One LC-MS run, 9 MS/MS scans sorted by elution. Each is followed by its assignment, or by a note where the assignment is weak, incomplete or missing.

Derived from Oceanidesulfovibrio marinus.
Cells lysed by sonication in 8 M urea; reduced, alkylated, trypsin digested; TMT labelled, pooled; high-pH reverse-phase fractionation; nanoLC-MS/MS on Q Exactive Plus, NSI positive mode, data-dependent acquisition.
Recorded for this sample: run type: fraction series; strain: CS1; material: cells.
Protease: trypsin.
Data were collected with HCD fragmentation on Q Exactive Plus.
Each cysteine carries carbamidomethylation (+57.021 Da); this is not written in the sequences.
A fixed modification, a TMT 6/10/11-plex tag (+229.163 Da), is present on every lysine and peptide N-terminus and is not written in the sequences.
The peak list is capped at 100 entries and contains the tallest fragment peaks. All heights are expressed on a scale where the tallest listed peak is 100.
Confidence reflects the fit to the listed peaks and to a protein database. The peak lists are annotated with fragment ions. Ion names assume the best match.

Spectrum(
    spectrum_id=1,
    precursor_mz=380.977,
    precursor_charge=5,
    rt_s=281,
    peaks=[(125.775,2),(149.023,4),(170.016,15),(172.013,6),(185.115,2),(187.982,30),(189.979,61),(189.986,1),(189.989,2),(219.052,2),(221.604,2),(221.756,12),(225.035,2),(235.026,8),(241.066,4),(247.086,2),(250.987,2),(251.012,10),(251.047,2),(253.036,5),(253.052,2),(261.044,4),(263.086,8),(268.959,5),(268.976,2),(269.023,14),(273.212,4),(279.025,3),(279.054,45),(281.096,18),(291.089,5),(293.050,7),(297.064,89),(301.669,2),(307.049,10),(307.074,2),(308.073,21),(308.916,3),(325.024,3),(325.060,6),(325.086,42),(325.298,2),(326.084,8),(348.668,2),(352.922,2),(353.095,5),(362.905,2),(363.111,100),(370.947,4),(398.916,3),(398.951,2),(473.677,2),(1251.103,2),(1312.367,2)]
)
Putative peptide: not identified

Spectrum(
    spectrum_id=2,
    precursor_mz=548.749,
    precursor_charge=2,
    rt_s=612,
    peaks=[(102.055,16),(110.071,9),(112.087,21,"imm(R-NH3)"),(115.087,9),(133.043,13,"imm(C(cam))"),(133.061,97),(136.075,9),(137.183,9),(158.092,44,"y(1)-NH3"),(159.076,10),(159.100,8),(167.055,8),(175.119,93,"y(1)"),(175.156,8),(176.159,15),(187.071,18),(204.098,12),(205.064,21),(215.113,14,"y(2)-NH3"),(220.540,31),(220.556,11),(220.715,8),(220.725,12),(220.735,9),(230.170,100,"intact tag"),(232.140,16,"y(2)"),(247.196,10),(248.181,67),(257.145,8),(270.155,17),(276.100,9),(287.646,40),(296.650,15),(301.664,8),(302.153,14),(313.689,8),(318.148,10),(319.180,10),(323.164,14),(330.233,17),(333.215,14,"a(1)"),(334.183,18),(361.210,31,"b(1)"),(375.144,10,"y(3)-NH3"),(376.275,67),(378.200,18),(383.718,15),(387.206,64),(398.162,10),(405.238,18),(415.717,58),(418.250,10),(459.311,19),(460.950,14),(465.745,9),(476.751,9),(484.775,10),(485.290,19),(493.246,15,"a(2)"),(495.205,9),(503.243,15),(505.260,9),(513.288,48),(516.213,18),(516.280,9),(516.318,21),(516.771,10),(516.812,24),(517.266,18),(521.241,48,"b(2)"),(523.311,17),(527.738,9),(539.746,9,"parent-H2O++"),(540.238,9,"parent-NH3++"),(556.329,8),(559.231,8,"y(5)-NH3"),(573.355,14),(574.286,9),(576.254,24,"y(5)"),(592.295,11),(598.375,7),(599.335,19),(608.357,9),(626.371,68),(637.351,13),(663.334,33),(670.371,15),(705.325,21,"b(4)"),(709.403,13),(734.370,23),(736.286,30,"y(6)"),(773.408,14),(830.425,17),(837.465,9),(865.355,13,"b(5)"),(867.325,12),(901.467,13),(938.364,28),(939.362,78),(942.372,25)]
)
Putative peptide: MCPSCGR - 60%

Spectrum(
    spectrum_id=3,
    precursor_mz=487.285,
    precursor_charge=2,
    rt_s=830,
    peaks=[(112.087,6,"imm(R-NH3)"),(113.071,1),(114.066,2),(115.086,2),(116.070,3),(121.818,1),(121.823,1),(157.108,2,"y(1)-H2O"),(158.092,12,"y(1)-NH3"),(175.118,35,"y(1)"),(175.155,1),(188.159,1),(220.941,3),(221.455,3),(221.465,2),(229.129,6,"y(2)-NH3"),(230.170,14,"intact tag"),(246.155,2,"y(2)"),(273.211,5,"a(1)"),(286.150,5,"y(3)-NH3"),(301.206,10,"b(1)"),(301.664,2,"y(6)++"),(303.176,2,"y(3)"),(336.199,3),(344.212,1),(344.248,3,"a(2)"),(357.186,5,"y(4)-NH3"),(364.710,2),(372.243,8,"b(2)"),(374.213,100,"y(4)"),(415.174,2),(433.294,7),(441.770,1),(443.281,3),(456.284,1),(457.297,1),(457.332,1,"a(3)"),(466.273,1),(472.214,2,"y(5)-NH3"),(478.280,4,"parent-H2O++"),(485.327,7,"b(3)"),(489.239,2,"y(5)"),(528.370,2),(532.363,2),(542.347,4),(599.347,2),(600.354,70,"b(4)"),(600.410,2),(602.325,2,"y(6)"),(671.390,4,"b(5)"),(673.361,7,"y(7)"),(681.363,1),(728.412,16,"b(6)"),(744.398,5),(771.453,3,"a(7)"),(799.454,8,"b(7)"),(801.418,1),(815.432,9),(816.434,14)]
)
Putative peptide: AALDAGAR - 98%
Molecular formula: C38[13C]4H73N12[15N]O13

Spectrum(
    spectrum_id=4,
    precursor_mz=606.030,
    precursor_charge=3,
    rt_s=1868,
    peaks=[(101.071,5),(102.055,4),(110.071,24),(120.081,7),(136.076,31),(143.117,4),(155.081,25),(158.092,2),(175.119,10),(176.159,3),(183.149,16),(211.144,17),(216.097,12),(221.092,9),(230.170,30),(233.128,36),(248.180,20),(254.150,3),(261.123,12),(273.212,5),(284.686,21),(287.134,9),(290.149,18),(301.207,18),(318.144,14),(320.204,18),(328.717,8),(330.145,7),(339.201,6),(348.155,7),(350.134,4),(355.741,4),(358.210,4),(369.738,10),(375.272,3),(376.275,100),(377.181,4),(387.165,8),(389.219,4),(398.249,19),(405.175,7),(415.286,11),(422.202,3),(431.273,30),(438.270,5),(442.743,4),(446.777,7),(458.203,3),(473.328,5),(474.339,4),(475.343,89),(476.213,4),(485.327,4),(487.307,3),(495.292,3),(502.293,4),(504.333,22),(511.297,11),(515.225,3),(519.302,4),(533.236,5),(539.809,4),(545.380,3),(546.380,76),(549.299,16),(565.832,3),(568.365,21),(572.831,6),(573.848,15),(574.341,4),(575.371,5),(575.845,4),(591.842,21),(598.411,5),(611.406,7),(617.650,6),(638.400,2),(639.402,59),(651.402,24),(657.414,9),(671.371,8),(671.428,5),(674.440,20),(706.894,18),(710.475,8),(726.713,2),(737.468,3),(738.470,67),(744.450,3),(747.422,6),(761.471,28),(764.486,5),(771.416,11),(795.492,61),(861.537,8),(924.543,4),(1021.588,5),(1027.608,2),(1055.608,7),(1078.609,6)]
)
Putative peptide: no reliable match

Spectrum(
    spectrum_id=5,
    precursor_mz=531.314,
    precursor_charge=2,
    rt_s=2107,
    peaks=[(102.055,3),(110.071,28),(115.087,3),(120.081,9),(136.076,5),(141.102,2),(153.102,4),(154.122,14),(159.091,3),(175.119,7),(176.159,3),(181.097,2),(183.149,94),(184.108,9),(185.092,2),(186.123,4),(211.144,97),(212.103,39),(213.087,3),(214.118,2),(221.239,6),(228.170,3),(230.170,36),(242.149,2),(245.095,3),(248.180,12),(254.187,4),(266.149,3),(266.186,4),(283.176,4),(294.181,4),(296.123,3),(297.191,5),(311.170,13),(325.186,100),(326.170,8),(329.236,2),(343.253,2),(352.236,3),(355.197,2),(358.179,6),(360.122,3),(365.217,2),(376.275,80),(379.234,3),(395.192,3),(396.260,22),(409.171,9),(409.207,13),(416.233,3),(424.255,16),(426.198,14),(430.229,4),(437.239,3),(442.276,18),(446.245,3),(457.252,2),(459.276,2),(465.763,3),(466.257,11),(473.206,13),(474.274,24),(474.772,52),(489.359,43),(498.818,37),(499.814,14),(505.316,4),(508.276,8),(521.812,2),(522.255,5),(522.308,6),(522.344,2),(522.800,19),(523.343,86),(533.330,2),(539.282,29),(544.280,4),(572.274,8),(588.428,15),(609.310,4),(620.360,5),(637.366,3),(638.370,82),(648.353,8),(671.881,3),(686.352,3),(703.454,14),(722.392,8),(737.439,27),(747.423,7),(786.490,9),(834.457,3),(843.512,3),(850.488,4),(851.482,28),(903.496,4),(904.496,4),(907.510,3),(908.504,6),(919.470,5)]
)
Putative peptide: no peptide assigned

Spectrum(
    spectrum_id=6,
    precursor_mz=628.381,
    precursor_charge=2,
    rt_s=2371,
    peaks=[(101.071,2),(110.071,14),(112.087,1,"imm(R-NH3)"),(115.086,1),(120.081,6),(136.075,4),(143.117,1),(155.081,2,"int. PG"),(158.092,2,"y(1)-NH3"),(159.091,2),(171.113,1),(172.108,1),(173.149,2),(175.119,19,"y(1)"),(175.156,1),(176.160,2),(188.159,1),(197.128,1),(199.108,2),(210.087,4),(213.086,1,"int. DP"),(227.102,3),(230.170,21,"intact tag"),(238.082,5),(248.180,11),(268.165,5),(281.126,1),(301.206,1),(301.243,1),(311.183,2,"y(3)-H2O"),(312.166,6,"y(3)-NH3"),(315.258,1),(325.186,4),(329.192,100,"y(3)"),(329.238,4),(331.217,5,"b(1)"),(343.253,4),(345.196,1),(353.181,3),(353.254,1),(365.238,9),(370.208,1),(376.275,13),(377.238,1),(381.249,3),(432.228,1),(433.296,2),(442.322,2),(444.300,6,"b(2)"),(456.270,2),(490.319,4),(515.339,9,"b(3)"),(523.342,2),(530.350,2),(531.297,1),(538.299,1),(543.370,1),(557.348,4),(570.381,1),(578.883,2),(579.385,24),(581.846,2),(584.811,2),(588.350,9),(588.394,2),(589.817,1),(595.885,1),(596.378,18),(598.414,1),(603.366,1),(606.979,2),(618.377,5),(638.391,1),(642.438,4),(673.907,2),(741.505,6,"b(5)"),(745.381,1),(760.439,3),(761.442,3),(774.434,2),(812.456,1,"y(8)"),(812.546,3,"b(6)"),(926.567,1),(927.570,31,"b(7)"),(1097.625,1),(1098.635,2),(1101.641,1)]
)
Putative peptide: TIALLADPGR - 75%

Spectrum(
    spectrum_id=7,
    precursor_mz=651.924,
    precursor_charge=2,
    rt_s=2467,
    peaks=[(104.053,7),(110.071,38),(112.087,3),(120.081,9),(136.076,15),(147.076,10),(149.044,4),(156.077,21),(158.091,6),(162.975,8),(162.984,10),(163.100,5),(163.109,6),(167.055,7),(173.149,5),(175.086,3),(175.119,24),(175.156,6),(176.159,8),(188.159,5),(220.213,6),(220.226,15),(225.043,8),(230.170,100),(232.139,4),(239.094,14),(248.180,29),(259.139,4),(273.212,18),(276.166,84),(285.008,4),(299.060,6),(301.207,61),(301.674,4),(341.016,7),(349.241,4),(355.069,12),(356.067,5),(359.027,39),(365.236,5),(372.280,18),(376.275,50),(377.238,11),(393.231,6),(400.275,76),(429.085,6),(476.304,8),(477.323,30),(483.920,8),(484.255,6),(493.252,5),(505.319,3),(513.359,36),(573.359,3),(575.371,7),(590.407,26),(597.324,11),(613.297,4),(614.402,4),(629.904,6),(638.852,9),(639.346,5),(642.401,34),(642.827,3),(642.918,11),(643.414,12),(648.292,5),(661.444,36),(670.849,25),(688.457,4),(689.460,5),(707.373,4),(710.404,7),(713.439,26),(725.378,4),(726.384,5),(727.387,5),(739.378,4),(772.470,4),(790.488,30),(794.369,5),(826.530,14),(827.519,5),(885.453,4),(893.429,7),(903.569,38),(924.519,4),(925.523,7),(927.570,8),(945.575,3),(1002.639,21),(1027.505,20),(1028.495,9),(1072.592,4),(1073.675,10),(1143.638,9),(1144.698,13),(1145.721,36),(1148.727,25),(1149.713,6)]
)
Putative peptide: unassigned

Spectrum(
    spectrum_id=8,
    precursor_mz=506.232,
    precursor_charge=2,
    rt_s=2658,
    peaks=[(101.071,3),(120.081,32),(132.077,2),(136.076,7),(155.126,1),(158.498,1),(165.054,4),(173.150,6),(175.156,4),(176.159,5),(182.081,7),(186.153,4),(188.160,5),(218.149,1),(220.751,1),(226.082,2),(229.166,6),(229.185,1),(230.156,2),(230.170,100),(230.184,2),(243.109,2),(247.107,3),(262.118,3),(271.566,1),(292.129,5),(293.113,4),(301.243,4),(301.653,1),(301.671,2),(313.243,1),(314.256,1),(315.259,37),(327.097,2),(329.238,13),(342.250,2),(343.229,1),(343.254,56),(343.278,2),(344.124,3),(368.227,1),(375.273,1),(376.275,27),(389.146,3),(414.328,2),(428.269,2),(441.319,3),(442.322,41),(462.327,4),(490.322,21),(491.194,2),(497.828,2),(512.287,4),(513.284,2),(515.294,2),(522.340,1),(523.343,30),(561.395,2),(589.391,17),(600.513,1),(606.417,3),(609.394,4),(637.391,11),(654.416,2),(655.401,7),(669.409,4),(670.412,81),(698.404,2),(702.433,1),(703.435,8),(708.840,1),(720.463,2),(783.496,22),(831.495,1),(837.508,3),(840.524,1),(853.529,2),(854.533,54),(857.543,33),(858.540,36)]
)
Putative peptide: not identified

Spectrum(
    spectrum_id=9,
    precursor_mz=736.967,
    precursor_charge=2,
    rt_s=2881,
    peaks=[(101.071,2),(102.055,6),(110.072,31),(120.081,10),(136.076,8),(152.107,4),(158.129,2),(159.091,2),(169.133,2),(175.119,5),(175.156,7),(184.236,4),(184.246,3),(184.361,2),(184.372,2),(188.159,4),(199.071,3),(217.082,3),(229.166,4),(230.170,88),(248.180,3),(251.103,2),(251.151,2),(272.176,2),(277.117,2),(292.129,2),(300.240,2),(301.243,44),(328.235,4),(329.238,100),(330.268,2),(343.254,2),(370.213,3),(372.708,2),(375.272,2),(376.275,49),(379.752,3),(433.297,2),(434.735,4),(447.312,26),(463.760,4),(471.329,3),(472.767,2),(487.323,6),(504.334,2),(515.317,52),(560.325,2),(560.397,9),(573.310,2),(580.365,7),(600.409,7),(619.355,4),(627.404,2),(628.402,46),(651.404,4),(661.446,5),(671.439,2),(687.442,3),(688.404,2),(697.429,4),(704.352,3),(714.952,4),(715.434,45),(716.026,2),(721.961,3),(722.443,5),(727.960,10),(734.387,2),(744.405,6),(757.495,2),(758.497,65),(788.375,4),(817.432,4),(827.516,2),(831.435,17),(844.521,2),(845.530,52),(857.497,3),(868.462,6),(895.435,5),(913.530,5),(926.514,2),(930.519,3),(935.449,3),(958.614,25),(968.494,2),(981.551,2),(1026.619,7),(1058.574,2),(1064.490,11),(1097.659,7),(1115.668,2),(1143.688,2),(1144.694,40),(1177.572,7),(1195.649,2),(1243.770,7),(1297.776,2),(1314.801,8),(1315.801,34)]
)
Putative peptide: unassigned
Seems to contain ions of: WNEEFELHPDTIFM(ox)R [z=3] - y(1) 175.119, b(4) 788.375, y(7) 895.435, b(5) 935.449, b(6) 1064.490, b(7) 1177.572